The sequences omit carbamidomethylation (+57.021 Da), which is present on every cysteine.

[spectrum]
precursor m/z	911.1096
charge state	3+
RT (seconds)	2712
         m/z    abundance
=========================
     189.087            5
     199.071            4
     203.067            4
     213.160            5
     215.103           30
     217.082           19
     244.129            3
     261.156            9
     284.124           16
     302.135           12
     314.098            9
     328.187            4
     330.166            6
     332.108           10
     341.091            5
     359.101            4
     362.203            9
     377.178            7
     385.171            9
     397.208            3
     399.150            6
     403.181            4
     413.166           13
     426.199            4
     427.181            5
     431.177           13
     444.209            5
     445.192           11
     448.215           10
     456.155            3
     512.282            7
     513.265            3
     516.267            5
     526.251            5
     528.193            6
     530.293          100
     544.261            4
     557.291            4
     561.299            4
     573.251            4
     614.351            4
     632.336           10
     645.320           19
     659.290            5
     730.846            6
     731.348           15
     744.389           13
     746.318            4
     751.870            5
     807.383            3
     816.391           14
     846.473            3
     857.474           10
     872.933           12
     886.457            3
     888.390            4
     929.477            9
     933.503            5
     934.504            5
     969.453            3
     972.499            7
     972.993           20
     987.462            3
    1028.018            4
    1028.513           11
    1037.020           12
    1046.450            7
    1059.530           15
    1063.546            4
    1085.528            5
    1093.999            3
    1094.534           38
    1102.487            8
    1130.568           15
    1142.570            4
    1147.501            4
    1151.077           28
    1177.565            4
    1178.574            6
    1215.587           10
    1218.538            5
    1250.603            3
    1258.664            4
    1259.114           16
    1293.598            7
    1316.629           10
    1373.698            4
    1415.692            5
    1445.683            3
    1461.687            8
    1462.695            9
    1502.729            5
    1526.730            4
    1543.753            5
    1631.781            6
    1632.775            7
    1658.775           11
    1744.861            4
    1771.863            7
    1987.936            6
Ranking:
#1 VDSELDQSLIEEDKASDIVDPATNK, high
Modifications: none
Formula: C114H187N29O48
Theoretical neutral mass: 2730.3083 Da
Precursor neutral mass: 2730.307 Da
Ion assignments: 189.087 is internal SE-CO; 199.071 is internal SE-H2O; 203.067 is internal DS; 213.160 is internal IV; 215.103 is b_2; 217.082 is internal SE; 244.129 is y_2-NH3; 261.156 is y_2; 284.124 is b_3-H2O; 302.135 is b_3; 314.098 is internal DSE-H2O; 328.187 is internal DIV; 330.166 is internal SEL; 332.108 is internal DSE; 362.203 is y_3; 385.171 is internal DPAT; 403.181 is a_4; 413.166 is b_4-H2O; 431.177 is b_4; 444.209 is internal LDQS; 445.192 is internal DSEL; 512.282 is y_5-H2O; 513.265 is y_5-NH3; 516.267 is a_5; 526.251 is b_5-H2O; 530.293 is y_5; 544.261 is b_5; 645.320 is y_6; 659.290 is b_6; 744.389 is y_7; 751.870 is y_14 2+; 807.383 is y_15-H2O 2+; 816.391 is y_15 2+; 857.474 is y_8; 872.933 is y_16 2+; 929.477 is y_17 2+; 969.453 is b_9-H2O; 972.499 is y_9; 972.993 is y_18 2+; 987.462 is b_9; 1028.018 is y_19-H2O 2+; 1028.513 is y_19-NH3 2+; 1037.020 is y_19 2+; 1059.530 is y_10; 1085.528 is y_20-H2O 2+; 1094.534 is y_20 2+; 1130.568 is y_11; 1142.570 is y_21-NH3 2+; 1151.077 is y_21 2+; 1215.587 is y_22 2+; 1250.603 is y_23-NH3 2+; 1258.664 is y_12; 1259.114 is y_23 2+; 1316.629 is y_24 2+; 1373.698 is y_13; 1502.729 is y_14; 1631.781 is y_15; 1632.775 is y_15 13C; 1744.861 is y_16; 1987.936 is b_18

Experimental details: Organism of origin: Synechocystis sp. PCC 6803 substr. GT-I. The digest was prepared with trypsin. Instrument and fragmentation method: Q Exactive HF, HCD.